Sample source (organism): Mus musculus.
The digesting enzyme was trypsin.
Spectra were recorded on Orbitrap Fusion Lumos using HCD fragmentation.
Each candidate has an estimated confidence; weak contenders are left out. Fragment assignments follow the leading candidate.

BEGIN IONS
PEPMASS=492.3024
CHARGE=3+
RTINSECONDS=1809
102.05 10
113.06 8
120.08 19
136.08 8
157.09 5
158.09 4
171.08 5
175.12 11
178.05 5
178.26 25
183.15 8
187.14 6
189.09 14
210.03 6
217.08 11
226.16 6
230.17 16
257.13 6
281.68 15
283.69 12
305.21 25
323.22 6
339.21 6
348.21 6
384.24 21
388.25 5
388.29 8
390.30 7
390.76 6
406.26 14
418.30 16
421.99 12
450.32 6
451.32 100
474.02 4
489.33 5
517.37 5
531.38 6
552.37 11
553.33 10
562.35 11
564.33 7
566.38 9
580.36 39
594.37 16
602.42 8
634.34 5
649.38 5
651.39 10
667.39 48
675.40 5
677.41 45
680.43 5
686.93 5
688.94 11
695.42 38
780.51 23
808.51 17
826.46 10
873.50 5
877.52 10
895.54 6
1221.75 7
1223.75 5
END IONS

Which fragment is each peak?
451.32 y1 +K[+304.2071] | 226.16 y1²⁺ | 580.36 y2 +E | 667.39 y3 +S | 384.24 b3 +LNR | 594.37 b5 +PL | 695.42 b6 +T | 348.21 b6²⁺ | 808.51 b7 +L | 895.54 b8 +S | 562.35 y2-H2O | 281.68 y2-H2O²⁺ | 649.38 y3-H2O | 677.41 b6-H2O | 339.21 b6-H2O²⁺ | 877.52 b8-H2O | 566.38 a5 | 780.51 a7 | 189.09 internal SE-CO | 217.08 internal SE | 102.05 imm. E | 305.21 intact tag

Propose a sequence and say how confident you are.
{"LNRPLTLSEK[+304.2071]": 0.99}

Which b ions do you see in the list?
b3, b5, b6, b7 and b8.

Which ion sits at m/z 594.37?
At m/z 594.37: b5, corresponding to the first 5 residues (LNRPL), charge 1+.